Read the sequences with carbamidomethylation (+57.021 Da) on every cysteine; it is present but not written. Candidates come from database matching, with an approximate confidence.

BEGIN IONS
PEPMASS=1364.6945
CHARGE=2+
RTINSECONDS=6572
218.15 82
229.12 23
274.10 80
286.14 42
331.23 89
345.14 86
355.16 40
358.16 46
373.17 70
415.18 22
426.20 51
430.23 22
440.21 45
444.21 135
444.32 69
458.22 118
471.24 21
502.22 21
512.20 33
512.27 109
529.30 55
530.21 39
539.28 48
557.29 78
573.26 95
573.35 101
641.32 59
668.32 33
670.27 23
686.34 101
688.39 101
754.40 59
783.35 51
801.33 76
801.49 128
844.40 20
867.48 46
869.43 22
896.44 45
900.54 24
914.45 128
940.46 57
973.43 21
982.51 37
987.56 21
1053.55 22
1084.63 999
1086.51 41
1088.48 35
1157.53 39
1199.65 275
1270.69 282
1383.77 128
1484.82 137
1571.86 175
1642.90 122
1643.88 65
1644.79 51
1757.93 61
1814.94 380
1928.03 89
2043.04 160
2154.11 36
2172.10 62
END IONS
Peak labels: 1084.63 y_10, 1814.94 y_18, 1270.69 y_12, 1199.65 y_11, 1571.86 y_15, 2043.04 y_20, 1484.82 y_14, 914.45 b_9, 1383.77 y_13, 1642.90 y_16, 458.22 b_5, 512.27 int PSVLD, 686.34 b_7, 688.39 y_6, 1928.03 y_19, 331.23 y_3, 345.14 int ASGE, 218.15 y_2, 274.10 int SGE, 557.29 b_6, 373.17 int SGEV, 444.32 y_4, 2172.10 y_21, 1757.93 y_17, 641.32 int PSVLDE, 529.30 a_6, 783.35 b_8-H2O, 539.28 b_6-H2O, 358.16 int EVE, 896.44 b_9-H2O, 440.21 b_5-H2O, 286.14 int GEV, 1086.51 b_11, 1157.53 b_12, 2154.11 y_21-H2O, 668.32 b_7-H2O, 900.54 y_8, 229.12 int EV, 415.18 int GEVE, 471.24 int LDEL, 987.56 y_9
Candidate: IASGEVEN[Deamidated]LGDASTLADPSVLDELLAK (prob. 98%)
Theoretical neutral mass: 2727.3702 Da
Error: +1.6 ppm
Explained intensity: 79%
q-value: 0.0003
Protein match: Acetyl-coenzyme A synthetase (acsA, Q1D030)
Residues: 620-646
Species: Myxococcus xanthus

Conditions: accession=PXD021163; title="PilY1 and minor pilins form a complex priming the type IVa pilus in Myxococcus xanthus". Sample source (organism): Myxococcus xanthus DK 1622. The sample: strain: DK1622 derivative. The proteins had been digested by trypsin. Instrument for these spectra: Q Exactive.